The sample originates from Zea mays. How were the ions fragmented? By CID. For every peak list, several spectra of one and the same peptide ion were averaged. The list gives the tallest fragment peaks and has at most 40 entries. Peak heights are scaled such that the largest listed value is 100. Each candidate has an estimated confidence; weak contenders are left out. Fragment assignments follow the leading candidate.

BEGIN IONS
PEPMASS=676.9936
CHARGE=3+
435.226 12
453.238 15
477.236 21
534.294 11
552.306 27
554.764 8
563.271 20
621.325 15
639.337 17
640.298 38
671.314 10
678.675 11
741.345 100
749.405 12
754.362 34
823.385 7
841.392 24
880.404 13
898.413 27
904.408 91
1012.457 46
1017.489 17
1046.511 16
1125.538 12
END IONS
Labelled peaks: y4 at 477.24 | y5 at 640.30 | y6 at 741.35 | y7 at 904.41 | y8 at 1017.49 | b4 at 453.24 | b5 at 552.31 | b6 at 639.34 | b7 at 754.36 | b8 at 841.39 | b9 at 898.41 | b10 at 1012.46 | b11 at 1125.54 | b11(2+) at 563.27 | b4-H2O at 435.23 | b5-H2O at 534.29 | b6-H2O at 621.33 | b8-H2O at 823.39 | b9-H2O at 880.40 | b11-NH3(2+) at 554.76 | parent-NH3(3+) at 671.31
Assignment: HTITVSDSGNLYTYGWSK (confident)
Explained intensity: 94%
Backbone bonds with an ion: 11 of 17
Stretches of unproven order: H1-T4, G15-K18